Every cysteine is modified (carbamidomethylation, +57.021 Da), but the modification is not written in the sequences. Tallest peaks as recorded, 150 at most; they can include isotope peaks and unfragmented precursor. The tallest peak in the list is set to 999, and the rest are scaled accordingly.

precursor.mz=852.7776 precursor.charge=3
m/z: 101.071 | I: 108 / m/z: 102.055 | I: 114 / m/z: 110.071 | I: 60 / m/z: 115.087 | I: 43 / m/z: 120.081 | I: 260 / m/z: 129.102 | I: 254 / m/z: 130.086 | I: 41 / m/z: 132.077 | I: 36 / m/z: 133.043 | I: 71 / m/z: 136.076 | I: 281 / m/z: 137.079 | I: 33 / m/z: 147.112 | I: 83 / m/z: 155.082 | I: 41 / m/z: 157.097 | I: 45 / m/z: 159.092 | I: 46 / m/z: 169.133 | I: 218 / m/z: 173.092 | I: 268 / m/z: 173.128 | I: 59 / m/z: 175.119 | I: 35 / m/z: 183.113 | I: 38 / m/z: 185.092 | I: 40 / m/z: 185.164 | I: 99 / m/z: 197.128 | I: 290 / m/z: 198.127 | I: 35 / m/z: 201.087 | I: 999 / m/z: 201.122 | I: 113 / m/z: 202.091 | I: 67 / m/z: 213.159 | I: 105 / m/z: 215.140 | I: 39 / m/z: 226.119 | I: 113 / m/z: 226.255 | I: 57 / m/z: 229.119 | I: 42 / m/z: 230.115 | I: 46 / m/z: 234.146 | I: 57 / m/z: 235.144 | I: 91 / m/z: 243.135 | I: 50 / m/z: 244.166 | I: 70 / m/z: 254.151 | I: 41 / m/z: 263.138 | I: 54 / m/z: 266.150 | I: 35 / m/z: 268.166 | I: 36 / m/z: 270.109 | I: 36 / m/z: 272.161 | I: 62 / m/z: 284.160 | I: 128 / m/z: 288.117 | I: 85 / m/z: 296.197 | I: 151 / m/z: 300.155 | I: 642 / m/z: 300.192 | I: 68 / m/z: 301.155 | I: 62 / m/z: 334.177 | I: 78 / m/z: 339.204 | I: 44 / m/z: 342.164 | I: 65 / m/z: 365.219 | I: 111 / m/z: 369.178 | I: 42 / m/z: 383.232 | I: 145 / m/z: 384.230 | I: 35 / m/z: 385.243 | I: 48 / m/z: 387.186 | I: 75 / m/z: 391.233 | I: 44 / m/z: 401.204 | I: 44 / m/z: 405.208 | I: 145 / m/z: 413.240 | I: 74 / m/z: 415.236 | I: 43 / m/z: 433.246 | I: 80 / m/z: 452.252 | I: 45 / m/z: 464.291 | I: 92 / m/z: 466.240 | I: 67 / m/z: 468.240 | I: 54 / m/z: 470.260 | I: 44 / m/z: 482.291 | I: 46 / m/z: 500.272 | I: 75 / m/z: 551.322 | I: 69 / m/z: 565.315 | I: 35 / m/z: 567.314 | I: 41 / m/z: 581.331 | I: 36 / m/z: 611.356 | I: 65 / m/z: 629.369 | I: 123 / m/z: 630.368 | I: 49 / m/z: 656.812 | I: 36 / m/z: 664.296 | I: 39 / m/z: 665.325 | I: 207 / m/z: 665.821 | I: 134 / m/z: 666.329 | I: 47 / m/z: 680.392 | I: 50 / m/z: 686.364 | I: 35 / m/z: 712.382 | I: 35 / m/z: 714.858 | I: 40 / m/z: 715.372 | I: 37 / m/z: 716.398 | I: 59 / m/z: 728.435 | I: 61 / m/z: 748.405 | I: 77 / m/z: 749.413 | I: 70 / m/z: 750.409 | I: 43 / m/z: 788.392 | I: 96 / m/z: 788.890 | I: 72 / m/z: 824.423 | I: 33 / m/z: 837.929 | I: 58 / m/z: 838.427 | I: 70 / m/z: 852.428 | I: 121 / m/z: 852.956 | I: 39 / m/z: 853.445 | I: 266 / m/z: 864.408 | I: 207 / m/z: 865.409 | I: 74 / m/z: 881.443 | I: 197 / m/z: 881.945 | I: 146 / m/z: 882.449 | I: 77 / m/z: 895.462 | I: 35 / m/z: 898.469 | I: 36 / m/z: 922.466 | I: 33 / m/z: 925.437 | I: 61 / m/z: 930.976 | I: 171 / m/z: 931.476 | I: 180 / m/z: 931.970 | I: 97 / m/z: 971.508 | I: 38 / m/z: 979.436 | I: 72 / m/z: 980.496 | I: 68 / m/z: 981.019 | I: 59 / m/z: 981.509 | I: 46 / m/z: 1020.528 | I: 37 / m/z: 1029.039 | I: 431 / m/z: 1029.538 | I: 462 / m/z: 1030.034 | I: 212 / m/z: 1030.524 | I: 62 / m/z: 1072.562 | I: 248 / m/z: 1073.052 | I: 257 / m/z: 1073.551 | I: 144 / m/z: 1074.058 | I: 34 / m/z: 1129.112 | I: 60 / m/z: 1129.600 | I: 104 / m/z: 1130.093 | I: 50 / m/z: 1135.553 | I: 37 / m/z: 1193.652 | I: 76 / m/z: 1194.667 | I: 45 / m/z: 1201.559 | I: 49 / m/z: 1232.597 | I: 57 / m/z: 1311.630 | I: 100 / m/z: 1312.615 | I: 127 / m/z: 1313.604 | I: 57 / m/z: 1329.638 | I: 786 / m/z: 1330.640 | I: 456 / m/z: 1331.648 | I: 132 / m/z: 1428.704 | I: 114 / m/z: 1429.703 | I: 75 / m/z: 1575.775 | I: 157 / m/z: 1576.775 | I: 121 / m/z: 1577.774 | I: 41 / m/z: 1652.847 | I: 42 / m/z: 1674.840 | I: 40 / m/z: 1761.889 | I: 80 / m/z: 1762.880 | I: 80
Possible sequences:
1. AEVLSPVVSVFVPPRN(deam)SLSGDGNSK (99%)
Mods: deamidation on N16
Theoretical neutral mass: 2555.3231 Da
Mass error: -4.8 ppm
Bonds covered: 19 of 24
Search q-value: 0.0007
Residues whose order the peaks leave open: A1-E2, S17-L18, S19-D21, G22-N23
Fragment matches: y1 +K (147.112), y2 +S (234.146), y4 +GN (405.208), y7 +SGD (664.296), y9 +SL (864.408), y10 +N(deam) (979.436), y11 +R (1135.553), y12 +P (1232.597), y13 +P (1329.638), y13^2 (665.325), y14 +V (1428.704), y14^2 (714.858), y15 +F (1575.775), y15^2 (788.392), y16 +V (1674.840), y16^2 (837.929), y17 +S (1761.889), y17^2 (881.443), y18^2 +V (930.976), y19^2 +V (980.496), y20^2 +P (1029.039), y21^2 +S (1072.562), y22^2 +L (1129.112), b2 +AE (201.087), b3 +V (300.155), b4 +L (413.240), b5 +S (500.272), y1-H2O (129.102), y1-NH3 (130.086), y13-H2O (1311.630), y13-NH3 (1312.615), y13-NH3^2 (656.812), y18-NH3^2 (922.466), y19-H2O^2 (971.508), y20-NH3^2 (1020.528), a2 (173.092), a3 (272.161), a4 (385.243), SP-CO internal (157.097), PV-CO internal (169.133), LS-CO internal (173.128), LS-H2O internal (183.113), SP internal (185.092), VL-CO internal (185.164), PV internal (197.128), LS internal (201.122), VL internal (213.159), EV internal (229.119), SPV-H2O internal (266.150), SPV internal (284.160), PVV internal (296.197), VLS internal (300.192), SVF internal (334.177), SPVV internal (383.232), VSVF internal (433.246), PPRN(deam) internal (466.240), PVVSVF internal (629.369), Imm-E (102.055), Imm-F (120.081), b2 isotope (202.091), PVVSVF internal isotope (630.368), y13^2 isotope (665.821), y13^2 2nd isotope (666.329), y15^2 isotope (788.890), y16^2 isotope (838.427), y9 isotope (865.409), y17^2 isotope (881.945), y17^2 2nd isotope (882.449), y18^2 isotope (931.476), y18^2 2nd isotope (931.970), y20^2 isotope (1029.538), y20^2 2nd isotope (1030.034), y13 isotope (1330.640), y13 2nd isotope (1331.648), y14 isotope (1429.703), y15 isotope (1576.775), y15 2nd isotope (1577.774), y17 isotope (1762.880)

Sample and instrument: Peptides were produced with trypsin as the protease. Acquisition was done on Orbitrap Exploris 480.